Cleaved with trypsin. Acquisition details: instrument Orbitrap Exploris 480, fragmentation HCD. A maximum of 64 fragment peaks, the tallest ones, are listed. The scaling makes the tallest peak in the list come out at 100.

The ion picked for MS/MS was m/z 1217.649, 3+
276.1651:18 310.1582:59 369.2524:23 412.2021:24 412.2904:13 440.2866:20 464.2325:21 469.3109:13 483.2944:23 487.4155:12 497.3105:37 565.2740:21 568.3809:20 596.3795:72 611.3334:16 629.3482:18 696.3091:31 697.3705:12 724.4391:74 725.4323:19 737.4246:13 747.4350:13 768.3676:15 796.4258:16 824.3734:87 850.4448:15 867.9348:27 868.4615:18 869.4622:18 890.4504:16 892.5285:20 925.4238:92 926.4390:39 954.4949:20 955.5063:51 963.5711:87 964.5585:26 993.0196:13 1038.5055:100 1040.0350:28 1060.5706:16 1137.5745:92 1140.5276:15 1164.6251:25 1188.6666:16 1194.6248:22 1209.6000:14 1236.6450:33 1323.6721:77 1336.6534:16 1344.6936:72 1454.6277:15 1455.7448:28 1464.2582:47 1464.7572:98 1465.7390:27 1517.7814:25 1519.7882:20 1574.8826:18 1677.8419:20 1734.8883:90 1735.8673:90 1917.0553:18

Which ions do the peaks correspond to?
276.17: y2 +TR
464.23: y4 +GM
565.27: y5 +T
696.31: y6 +M
824.37: y8 +GA
925.42: y9 +T
1038.51: y10 +L
1137.57: y11 +V
1236.65: y12 +V
1323.67: y13 +S
1677.84: y14 +K(+226.08)
1734.89: y15 +G
867.93: y15^2
1344.69: y25^2
1464.26: y28^2 +PAA
369.25: b4
440.29: b5 +A
497.31: b6 +G
596.38: b7 +V
724.44: b8 +Q
892.53: b10 +PA
963.57: b11 +A
1188.67: b13 +PQ
1917.06: b21
1164.63: b23^2 +GK(+226.08)
1455.74: y28-NH3^2
1519.79: y29-NH3^2
412.29: a5
469.31: a6
568.38: a7
412.20: int. GK(+226.08)
1464.76: y28^2 isotope

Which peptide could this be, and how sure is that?
ALLAAGVQPAAPQVATGGPFVGK(+226.08)SVVLTGAMTGMTR
Confidence in the match: 90%

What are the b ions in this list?
b4, b5, b6, b7, b8, b10, b11, b13, b21 and b23.

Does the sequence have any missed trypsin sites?
Zero.

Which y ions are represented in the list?
y2, y4, y5, y6, y8, y9, y10, y11, y12, y13, y14, y15, y25 and y28.

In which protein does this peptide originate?
DNA ligase (ligA, Q1D0P7), residues 578 to 613.